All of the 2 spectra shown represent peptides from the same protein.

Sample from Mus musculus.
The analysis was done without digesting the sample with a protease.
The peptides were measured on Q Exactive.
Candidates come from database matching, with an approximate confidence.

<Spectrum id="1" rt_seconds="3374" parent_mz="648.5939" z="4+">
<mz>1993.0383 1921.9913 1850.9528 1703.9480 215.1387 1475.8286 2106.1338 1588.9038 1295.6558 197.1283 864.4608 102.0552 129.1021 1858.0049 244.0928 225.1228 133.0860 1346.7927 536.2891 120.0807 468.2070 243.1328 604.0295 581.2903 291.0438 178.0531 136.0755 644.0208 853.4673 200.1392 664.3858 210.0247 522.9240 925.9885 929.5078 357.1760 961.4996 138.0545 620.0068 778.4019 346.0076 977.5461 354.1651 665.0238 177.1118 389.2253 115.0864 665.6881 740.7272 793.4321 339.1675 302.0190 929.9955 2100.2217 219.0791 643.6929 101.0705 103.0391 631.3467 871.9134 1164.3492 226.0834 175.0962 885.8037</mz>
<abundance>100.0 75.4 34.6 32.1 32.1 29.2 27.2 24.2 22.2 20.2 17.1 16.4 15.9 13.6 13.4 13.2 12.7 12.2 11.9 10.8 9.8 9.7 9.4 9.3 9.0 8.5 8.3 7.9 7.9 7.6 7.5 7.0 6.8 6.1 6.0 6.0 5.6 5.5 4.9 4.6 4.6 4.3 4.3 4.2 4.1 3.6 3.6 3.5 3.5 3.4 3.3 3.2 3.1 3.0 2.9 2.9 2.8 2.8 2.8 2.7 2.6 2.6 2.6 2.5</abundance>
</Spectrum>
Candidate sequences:
1) ELENLAAM(ox)DLELQKIAEKFSQR-(amid) (confidence 0.99)
Explained peaks:
- y3, 389.2253
- y4, 536.2891
- y5, 664.3858
- y6, 793.4321
- y7, 864.4608
- y8, 977.5461
- y11, 1346.7927
- y12, 1475.8286
- y13, 1588.9038
- y14, 1703.9480
- y15, 1850.9528
- y15²⁺, 925.9885
- y16, 1921.9913
- y16²⁺, 961.4996
- y17, 1993.0383
- y17³⁺, 665.0238
- y18, 2106.1338
- y19³⁺, 740.7272
- b2, 243.1328
- y16-CH4SO, 1858.0049
- y16-CH4SO²⁺, 929.5078
- b2-H2O, 225.1228
- b3-H2O, 354.1651
- b4-H2O, 468.2070
- b5-H2O, 581.2903
- a1, 102.0552
- a2, 215.1387
- internal AM(ox), 219.0791
- internal EN-H2O, 226.0834
- internal EN, 244.0928
- internal LEN-H2O, 339.1675
- internal LEN, 357.1760
- Imm-Q, 101.0705
- Imm-F, 120.0807

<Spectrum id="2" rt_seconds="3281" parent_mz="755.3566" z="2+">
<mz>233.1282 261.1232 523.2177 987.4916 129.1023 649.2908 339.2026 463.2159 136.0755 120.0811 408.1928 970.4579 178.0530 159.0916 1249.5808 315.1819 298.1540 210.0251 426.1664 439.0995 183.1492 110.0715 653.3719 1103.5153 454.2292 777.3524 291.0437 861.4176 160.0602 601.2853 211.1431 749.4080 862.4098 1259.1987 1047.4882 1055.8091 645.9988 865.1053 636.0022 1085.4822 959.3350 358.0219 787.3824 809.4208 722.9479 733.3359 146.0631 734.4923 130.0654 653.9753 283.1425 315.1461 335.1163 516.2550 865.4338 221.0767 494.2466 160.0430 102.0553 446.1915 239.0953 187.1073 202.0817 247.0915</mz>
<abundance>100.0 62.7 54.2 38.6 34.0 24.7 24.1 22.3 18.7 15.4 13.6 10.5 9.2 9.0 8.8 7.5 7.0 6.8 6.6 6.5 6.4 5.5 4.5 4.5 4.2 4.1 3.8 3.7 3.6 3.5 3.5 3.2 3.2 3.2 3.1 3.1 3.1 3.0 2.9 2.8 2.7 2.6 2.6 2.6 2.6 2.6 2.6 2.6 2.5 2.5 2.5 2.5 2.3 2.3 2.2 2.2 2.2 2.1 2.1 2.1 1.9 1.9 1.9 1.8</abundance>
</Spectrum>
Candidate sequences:
1) PYFDPLQWKNSD (confidence 0.99)
Explained peaks:
- y2, 221.0767
- y3, 335.1163
- y4, 463.2159
- y5, 649.2908
- y6, 777.3524
- y8, 987.4916
- y8²⁺, 494.2466
- y10, 1249.5808
- b2, 261.1232
- b3, 408.1928
- b4, 523.2177
- b7, 861.4176
- b8, 1047.4882
- y4-NH3, 446.1915
- y8-NH3, 970.4579
- y9-NH3, 1085.4822
- a2, 233.1282
- internal PL-CO, 183.1492
- internal NS, 202.0817
- internal PL, 211.1431
- internal QW, 315.1461
- internal WK, 315.1819
- internal PLQ, 339.2026
- internal YFD, 426.1664
- internal DPLQ, 454.2292
- internal WKNS, 516.2550
- internal PLQWK, 653.3719
- Imm-F, 120.0811
- Imm-Y, 136.0755
- Imm-W, 159.0916

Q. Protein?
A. Secretogranin-1 (Chgb, P16014).

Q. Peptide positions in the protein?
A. PYFDPLQWKNSD (522-533), ELENLAAMDLELQKIAEKFSQR (655-676).

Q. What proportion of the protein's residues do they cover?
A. The sequence coverage is 34 of 677 residues, equal to 5%.